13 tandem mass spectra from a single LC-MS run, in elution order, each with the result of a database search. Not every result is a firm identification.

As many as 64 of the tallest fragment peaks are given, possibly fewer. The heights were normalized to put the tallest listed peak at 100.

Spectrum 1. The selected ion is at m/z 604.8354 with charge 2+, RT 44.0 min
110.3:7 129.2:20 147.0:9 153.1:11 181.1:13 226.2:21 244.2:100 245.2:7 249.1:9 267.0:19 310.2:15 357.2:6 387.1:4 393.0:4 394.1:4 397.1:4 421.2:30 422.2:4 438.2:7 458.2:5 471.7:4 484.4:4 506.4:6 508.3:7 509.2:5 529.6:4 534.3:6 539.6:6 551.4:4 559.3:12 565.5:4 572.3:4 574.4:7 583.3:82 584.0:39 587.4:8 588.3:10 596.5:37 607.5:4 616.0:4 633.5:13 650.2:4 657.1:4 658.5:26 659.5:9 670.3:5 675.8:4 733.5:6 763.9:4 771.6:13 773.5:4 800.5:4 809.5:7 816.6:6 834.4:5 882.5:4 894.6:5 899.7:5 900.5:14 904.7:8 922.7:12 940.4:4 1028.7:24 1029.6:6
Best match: (+43.01)-HEQIVTTLPK
Assignment confidence: fairly high
Other possibilities: none
Chemical formula: C53H89N15O17; Monoisotopic mass: 1207.6561 Da; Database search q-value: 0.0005; Observed mass: 1207.656 Da; Order not fixed by the main ion series: P9-K10
Fragment ions: {"y2": 244.2, "y3": 357.2, "y5": 559.3, "y6": 658.5, "y7": 771.6, "y8": 899.7, "y9": 1028.7, "b1": 181.1, "b2": 310.2, "b3": 438.2, "b4": 551.4, "y1-H2O": 129.2, "y2-H2O": 226.2, "b3-NH3": 421.2, "b4-NH3": 534.3, "b5-NH3": 633.5, "b6-H2O": 733.5, "b7-H2O": 834.4, "a1": 153.1, "b3-NH3 13C": 422.2, "y6 13C": 659.5, "y9 13C": 1029.6}

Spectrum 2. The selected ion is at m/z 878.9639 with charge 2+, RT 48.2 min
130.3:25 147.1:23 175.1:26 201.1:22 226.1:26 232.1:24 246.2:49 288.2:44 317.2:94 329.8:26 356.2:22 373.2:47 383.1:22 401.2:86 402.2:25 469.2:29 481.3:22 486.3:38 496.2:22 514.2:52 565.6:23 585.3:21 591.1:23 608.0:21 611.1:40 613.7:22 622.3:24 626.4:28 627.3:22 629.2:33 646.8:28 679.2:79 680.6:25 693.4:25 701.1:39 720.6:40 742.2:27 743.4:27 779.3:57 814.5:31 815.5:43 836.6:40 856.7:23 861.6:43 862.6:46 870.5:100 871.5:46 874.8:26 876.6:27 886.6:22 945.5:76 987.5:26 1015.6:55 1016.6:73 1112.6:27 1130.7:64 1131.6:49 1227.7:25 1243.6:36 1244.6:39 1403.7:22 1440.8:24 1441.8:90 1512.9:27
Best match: LSAELLDAANNRGN(+0.98)AVK
Assignment confidence: medium
Other possibilities: LSAELLDAANN(+0.98)RGNAVK (very low); LSAELLDAAN(+0.98)NRGNAVK (very low)
Positional isomers that this scan does not fully resolve.
Observed mass: 1755.913 Da
Fragment ions, assuming the first: {"y1": 147.1, "y2": 246.2, "y3": 317.2, "y10": 1015.6, "y11": 1130.7, "y12": 1243.6, "y12²⁺": 622.3, "y13²⁺": 679.2, "b2": 201.1, "b4": 401.2, "b5": 514.2, "b11": 1112.6, "b14": 1440.8, "b5-H2O": 496.2, "b4 13C": 402.2, "y11 13C": 1131.6}

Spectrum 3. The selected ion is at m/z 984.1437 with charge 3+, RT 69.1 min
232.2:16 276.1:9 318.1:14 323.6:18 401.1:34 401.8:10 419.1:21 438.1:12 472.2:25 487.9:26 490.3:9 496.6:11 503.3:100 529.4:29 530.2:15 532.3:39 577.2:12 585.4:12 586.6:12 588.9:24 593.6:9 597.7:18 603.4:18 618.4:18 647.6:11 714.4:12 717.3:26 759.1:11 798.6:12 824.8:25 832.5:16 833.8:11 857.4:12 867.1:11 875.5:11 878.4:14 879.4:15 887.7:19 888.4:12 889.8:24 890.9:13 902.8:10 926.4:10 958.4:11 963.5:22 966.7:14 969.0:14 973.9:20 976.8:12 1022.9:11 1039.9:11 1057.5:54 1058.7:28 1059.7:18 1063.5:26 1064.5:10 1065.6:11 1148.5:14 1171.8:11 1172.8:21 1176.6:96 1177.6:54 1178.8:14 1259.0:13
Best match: RPYNDC(+57.02)SVAIPGYTAINPAGTIDPSSGR isolated at M+1
Assignment confidence: low
Other possibilities: none
Observed mass: 2949.409 Da (M+1 peak)
Fragment ions: {"y2": 232.2, "y5": 503.3, "y6": 618.4, "y8": 832.5, "y11": 1057.5, "y11²⁺": 529.4, "y12": 1171.8, "y18²⁺": 887.7, "b9": 1063.5, "b9²⁺": 532.3, "b10": 1176.6, "b10²⁺": 588.9, "b15²⁺": 833.8, "y7-NH3": 714.4, "y11 13C": 1058.7, "b9 13C": 1064.5, "b10 13C": 1177.6}

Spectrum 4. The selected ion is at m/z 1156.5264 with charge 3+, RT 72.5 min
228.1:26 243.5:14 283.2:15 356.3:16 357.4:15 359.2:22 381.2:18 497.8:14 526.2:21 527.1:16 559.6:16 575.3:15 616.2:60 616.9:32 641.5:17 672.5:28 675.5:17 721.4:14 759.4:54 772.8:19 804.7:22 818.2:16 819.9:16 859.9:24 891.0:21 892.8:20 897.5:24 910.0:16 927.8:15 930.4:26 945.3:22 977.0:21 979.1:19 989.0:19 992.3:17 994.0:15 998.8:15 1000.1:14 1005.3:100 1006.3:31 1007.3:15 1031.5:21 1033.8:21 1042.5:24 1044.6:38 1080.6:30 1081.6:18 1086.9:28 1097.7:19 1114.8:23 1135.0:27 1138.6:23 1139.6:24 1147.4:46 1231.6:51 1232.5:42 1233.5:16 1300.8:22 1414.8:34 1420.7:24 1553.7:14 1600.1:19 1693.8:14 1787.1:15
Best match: SGREEISPAEEQTFPYDADIPGC(+57.02)QDADVLEK isolated at M+1
Assignment confidence: low
Other possibilities: none
Observed mass: 3466.557 Da (M+1 peak)
Fragment ions: {"y11": 1231.6, "y11²⁺": 616.2, "b6": 672.5, "b7": 759.4, "b13": 1414.8, "b3-H2O": 283.2, "y11 13C": 1232.5}

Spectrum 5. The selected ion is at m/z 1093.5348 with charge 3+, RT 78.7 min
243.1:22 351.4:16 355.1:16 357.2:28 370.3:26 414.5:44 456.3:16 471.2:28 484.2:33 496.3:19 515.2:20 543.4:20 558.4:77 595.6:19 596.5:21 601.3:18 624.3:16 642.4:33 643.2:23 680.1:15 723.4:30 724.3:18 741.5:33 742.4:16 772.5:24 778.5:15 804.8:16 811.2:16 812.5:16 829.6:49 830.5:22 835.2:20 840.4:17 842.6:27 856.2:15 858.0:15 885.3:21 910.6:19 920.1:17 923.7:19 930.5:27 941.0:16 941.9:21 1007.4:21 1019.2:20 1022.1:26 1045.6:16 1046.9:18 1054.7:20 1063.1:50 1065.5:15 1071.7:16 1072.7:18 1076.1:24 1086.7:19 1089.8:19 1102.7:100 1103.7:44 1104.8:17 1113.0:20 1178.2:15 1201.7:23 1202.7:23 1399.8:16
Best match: AGEN(+0.98)GIVVANQTPFYGESGGQVGDTGTISGPGLK
Assignment confidence: medium
Other possibilities: none
Observed mass: 3277.583 Da
Fragment ions: {"y4": 414.5, "y5": 471.2, "y6": 558.4, "y8": 772.5, "y9": 829.6, "y10": 930.5, "y11": 1045.6, "y12": 1102.7, "y13": 1201.7, "y23²⁺": 1113.0, "b6": 543.4, "b7": 642.4, "b8": 741.5, "b9": 812.5, "b11": 1054.7, "b14": 1399.8, "b4-H2O": 355.1, "b7-H2O": 624.3, "b8-H2O": 723.4, "b8-H2O 13C": 724.3, "b8 13C": 742.4, "y12 13C": 1103.7}

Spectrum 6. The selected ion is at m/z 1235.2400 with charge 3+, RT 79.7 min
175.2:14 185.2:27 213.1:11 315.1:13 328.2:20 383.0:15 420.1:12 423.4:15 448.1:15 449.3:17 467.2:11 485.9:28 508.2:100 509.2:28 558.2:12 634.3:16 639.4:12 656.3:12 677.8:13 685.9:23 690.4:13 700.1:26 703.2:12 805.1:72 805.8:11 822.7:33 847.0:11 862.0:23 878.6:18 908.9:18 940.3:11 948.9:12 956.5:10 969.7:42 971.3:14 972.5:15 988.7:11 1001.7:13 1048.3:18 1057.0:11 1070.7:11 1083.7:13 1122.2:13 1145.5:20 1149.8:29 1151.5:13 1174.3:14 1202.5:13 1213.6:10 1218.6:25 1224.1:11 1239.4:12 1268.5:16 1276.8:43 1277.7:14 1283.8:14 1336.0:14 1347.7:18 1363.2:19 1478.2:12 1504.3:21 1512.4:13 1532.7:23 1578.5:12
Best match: VIDGFM(+15.99)AQTGDPTGTGSGGSELPDLNAEFNAEPHVR isolated at M+1
Assignment confidence: medium
Other possibilities: none
Observed mass: 3702.698 Da (M+1 peak)
Fragment ions: {"y1": 175.2, "y4": 508.2, "y7": 822.7, "y8": 969.7, "y11": 1283.8, "y14²⁺": 805.1, "y25²⁺": 1276.8, "b2": 213.1, "b3": 328.2, "b8": 878.6, "b11": 1151.5, "b22²⁺": 1048.3, "a2": 185.2, "y4 13C": 509.2}

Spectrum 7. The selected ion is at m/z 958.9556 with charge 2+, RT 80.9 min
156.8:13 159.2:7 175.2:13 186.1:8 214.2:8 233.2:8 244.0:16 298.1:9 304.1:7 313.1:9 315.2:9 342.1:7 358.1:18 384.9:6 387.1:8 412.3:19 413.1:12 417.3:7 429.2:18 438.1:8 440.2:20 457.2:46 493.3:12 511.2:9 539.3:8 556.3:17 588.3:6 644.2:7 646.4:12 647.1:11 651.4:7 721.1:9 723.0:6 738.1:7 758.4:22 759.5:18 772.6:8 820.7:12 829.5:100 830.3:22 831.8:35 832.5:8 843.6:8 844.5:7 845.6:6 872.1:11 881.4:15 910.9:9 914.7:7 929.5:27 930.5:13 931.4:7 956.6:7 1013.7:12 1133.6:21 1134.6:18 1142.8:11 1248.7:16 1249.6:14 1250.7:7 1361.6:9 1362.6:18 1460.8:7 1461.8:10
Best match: DGANVVLN(+0.98)GFGNPEDIER
Assignment confidence: fairly high
Other possibilities: none
Chemical formula: C81H125N23O31; Monoisotopic mass: 1915.8912 Da; Observed mass: 1915.897 Da; Order not fixed by the main ion series: D1-A3, G9-F10, G11-N12, P13-D15
Fragment ions: {"y1": 175.2, "y2": 304.1, "y3": 417.3, "y6": 758.4, "y8": 929.5, "y10": 1133.6, "y11": 1248.7, "y12": 1361.6, "y13": 1460.8, "b3": 244.0, "b4": 358.1, "b5": 457.2, "b6": 556.3, "b5-NH3": 440.2, "b6-NH3": 539.3, "b7-H2O": 651.4, "a5": 429.2, "y8 13C": 930.5, "y10 13C": 1134.6, "y11 13C": 1249.6}

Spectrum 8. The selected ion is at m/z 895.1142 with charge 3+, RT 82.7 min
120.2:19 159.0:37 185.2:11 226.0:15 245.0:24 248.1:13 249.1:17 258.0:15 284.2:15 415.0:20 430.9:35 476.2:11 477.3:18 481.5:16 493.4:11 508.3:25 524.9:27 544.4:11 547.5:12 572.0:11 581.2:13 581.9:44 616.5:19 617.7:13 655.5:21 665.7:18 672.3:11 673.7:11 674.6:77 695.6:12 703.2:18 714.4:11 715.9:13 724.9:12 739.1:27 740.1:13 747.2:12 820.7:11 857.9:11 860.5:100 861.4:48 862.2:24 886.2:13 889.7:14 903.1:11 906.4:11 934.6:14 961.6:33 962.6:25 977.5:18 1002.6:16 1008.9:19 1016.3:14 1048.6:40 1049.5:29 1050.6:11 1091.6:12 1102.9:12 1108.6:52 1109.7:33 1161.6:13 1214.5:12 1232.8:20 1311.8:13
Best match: WAIHPSQIDLAN(+0.98)EVFTPSEAEVTK
Assignment confidence: fairly high
Other possibilities: none
Chemical formula: C121H183N29O40; Monoisotopic mass: 2682.3177 Da; Observed mass: 2682.321 Da; Order not fixed by the main ion series: W1-H4, P5-D9, P17-E19, E21-V22, T23-K24
Fragment ions: {"y2": 248.1, "y4": 476.2, "y5": 547.5, "y8": 860.5, "y8²⁺": 430.9, "y9": 961.6, "y9²⁺": 481.5, "y10": 1108.6, "b4": 508.3, "b9": 1048.6, "b9²⁺": 524.9, "b10": 1161.6, "b11": 1232.8, "b12²⁺": 674.6, "b13²⁺": 739.1, "y10-NH3": 1091.6, "Imm-F": 120.2, "Imm-W": 159.0, "y8 13C": 861.4, "y9 13C": 962.6, "b9 13C": 1049.5, "y10 13C": 1109.7}

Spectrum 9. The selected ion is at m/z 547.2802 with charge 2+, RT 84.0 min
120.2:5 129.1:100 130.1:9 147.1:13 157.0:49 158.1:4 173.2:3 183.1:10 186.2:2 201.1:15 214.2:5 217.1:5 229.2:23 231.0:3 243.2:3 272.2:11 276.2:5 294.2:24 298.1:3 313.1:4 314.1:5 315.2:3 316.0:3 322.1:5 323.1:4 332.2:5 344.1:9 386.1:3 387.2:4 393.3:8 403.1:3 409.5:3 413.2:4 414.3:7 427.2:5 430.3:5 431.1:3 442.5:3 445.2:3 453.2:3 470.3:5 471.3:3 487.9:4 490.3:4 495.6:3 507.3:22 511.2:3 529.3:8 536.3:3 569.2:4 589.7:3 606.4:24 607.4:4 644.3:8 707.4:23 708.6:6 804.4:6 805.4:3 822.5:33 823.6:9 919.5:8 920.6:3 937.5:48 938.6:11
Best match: (+43.01)-LDDTVNVFK
Assignment confidence: fairly high
Other possibilities: none
Chemical formula: C48H76N12O17; Monoisotopic mass: 1092.5451 Da; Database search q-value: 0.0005; Observed mass: 1092.546 Da; Order not fixed by the main ion series: none
Fragment ions: {"y1": 147.1, "y2": 294.2, "y3": 393.3, "y4": 507.3, "y5": 606.4, "y6": 707.4, "y7": 822.5, "y8": 937.5, "b1": 157.0, "b2": 272.2, "b3": 387.2, "y2-H2O": 276.2, "y4-NH3": 490.3, "y7-H2O": 804.4, "b4-H2O": 470.3, "a1": 129.1, "Imm-F": 120.2, "y5 13C": 607.4, "y6 13C": 708.6, "y7 13C": 823.6, "y8 13C": 938.6}

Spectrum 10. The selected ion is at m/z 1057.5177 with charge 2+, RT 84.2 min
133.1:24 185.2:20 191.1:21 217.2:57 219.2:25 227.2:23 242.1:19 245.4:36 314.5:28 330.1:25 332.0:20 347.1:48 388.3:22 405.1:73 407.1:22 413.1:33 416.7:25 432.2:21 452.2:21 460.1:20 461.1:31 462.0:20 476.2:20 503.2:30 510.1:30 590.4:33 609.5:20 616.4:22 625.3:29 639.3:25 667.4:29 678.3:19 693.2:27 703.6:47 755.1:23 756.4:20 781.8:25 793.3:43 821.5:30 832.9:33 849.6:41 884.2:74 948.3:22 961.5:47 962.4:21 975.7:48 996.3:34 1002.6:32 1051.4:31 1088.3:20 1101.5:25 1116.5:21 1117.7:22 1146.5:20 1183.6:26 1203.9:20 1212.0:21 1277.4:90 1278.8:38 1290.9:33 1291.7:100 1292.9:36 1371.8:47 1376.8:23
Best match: AFQYDIVC(+57.02)N(+0.98)GIELSSGAIR
Assignment confidence: high
Other possibilities: none
Chemical formula: C92H144N24O31S; Monoisotopic mass: 2113.0150 Da; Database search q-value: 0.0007; Observed mass: 2113.021 Da; Order not fixed by the main ion series: A1-F2, G10-E12, S15-R19
Fragment ions: {"y5": 503.2, "y6": 590.4, "y7": 703.6, "y10": 1002.6, "y11": 1117.7, "y12": 1277.4, "y12²⁺": 639.3, "y13": 1376.8, "b2": 219.2, "b3": 347.1, "b4": 510.1, "b5": 625.3, "b3-NH3": 330.1, "a2": 191.1}

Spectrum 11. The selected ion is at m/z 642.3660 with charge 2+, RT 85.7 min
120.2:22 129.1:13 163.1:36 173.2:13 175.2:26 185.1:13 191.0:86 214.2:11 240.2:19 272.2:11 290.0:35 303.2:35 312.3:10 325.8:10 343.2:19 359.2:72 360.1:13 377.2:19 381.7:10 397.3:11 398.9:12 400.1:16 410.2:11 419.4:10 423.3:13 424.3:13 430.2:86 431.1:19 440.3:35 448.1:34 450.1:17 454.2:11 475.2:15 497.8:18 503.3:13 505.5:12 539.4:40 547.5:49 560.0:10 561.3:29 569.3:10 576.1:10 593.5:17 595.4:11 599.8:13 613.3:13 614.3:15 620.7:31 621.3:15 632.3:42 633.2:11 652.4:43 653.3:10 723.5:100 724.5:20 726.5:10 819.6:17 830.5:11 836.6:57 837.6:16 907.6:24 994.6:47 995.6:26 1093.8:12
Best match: (+43.01)-FVSALALVHQR
Assignment confidence: fairly high
Other possibilities: none
Chemical formula: C58H94N18O15; Monoisotopic mass: 1282.7146 Da; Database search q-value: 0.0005; Observed mass: 1282.717 Da; Order not fixed by the main ion series: none
Fragment ions: {"y1": 175.2, "y2": 303.2, "y3": 440.3, "y4": 539.4, "y5": 652.4, "y6": 723.5, "y7": 836.6, "y8": 907.6, "y9": 994.6, "y10": 1093.8, "y10²⁺": 547.5, "b1": 191.0, "b3": 377.2, "b4": 448.1, "b5": 561.3, "b6": 632.3, "b2-H2O": 272.2, "b3-H2O": 359.2, "b4-H2O": 430.2, "b6-H2O": 614.3, "a1": 163.1, "Imm-F": 120.2, "b3-H2O 13C": 360.1, "b4-H2O 13C": 431.1, "b6 13C": 633.2, "y5 13C": 653.3, "y6 13C": 724.5, "y7 13C": 837.6, "y9 13C": 995.6}

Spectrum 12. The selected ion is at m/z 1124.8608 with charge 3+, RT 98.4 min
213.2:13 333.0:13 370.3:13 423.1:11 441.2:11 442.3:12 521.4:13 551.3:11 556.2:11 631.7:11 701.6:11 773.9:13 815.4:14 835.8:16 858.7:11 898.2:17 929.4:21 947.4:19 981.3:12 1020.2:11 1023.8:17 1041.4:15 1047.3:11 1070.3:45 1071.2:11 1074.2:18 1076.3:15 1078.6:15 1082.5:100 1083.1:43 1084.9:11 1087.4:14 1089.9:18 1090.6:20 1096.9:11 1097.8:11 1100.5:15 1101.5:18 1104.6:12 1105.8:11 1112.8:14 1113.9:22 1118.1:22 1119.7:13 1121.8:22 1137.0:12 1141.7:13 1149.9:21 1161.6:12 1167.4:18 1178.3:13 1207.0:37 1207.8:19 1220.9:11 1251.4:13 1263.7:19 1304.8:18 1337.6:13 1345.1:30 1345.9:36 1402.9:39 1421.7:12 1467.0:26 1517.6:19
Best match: not identified
Observed mass: 3371.561 Da

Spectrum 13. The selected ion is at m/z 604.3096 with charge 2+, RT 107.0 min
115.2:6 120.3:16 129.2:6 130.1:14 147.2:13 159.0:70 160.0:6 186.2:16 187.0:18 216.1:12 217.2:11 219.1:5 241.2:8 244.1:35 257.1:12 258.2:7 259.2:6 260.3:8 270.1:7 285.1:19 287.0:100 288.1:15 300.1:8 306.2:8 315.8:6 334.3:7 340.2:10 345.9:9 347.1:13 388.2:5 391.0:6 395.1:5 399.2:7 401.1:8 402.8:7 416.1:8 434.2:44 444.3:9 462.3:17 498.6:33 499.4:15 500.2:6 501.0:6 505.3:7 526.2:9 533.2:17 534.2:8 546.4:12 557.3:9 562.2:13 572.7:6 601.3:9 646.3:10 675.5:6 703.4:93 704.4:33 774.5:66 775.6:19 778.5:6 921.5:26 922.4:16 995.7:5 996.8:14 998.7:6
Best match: (+43.01)-GWFAGLADSIK
Assignment confidence: fairly high
Other possibilities: none
Chemical formula: C56H82N14O16; Monoisotopic mass: 1206.6033 Da; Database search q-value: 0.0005; Observed mass: 1206.605 Da; Order not fixed by the main ion series: G1-W2
Fragment ions: {"y1": 147.2, "y2": 260.3, "y3": 347.1, "y4": 462.3, "y5": 533.2, "y6": 646.3, "y7": 703.4, "y8": 774.5, "y9": 921.5, "b2": 287.0, "b3": 434.2, "b4": 505.3, "b5": 562.2, "y1-H2O": 129.2, "y1-NH3": 130.1, "y4-H2O": 444.3, "b2-NH3": 270.1, "b3-H2O": 416.1, "Imm-W": 159.0, "y5 13C": 534.2, "y7 13C": 704.4, "y8 13C": 775.6, "y9 13C": 922.4}

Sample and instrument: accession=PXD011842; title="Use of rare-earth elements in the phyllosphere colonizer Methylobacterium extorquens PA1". Species sampled: Methylorubrum extorquens PA1. The peptides come from proteins digested with trypsin. Which instrument and fragmentation? Orbitrap Fusion and HCD. Fragment masses are of low resolution, good to about 0.5 m/z.